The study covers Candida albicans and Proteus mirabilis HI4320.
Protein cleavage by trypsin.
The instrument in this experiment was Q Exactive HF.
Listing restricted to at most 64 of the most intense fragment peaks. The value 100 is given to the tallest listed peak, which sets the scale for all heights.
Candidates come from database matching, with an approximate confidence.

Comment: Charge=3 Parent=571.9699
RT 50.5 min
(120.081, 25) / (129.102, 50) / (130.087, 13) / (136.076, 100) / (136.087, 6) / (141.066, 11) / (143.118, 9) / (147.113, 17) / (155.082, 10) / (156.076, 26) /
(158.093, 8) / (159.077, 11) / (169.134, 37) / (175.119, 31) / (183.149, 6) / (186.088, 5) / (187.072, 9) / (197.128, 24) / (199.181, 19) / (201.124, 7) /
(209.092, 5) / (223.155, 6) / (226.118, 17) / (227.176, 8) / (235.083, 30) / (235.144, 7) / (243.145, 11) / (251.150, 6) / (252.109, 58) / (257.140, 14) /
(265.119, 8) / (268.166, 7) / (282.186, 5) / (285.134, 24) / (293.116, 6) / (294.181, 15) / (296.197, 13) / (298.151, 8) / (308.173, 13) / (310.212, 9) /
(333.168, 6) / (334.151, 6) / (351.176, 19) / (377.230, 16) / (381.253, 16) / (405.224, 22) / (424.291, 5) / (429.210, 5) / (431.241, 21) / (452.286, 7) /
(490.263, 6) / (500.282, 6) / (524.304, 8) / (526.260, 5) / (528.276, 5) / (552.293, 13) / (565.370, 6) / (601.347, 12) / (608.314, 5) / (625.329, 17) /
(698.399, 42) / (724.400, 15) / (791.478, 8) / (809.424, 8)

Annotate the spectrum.
147.113 -> y1, 294.181 -> y2, 431.241 -> y3, 601.347 -> y5, 698.399 -> y6, 187.072 -> b2, 429.210 -> b4, 526.260 -> b5, 625.329 -> b6, 724.400 -> b7, 129.102 -> y1-H2O, 130.087 -> y1-NH3, 809.424 -> y7-H2O, 405.224 -> y7-H2O(2+), 159.077 -> a2, 268.166 -> int(PGI), 296.197 -> int(PVV), 308.173 -> int(GIH), 424.291 -> int(KPVV), 552.293 -> int(PGIHF), 120.081 -> Imm-F, 136.076 -> Imm-Y

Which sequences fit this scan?
#1 GENKPVVYEPGIHFK (0.99)

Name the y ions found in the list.
y1, y2, y3, y5 and y6.

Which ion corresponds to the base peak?
The ion observed at m/z 136.076 is Imm-Y. It represents the immonium ion of tyrosine.